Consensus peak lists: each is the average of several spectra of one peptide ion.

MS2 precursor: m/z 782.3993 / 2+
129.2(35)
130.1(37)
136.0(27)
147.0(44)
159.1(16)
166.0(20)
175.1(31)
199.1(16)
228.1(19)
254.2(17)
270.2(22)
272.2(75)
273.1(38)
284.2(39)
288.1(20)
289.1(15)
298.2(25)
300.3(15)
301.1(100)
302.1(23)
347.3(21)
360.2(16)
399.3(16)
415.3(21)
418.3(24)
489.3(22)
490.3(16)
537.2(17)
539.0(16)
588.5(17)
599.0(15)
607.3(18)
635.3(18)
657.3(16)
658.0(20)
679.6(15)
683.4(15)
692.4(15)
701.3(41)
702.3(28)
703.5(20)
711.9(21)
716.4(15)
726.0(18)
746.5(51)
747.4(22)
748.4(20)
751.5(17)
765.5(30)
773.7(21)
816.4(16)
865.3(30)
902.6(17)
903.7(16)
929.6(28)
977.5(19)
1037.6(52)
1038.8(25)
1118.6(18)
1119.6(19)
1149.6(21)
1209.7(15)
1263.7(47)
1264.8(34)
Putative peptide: YHNGYLNNVAASIK (prob. 0.99)
Cleavages seen: 10 of 13
Marked peaks:
m/z 129.2: y(1)-H2O
m/z 130.1: y(1)-NH3
m/z 147.0: y(1)
m/z 301.1: b(2)
m/z 347.3: y(3)
m/z 415.3: b(3)
m/z 418.3: y(4)
m/z 489.3: y(5)
m/z 588.5: y(6)
m/z 607.3: a(5)
m/z 635.3: b(5)
m/z 701.3: y(13)++
m/z 773.7: precursor-H2O++
m/z 816.4: y(8)
m/z 929.6: y(9)
m/z 1149.6: y(11)
m/z 1263.7: y(12)
m/z 1264.8: y(12) isotope

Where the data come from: The sample was sourced from Zea mays. Spectra were acquired by HCD fragmentation. The fragment scans are low resolution (about ±0.5 m/z).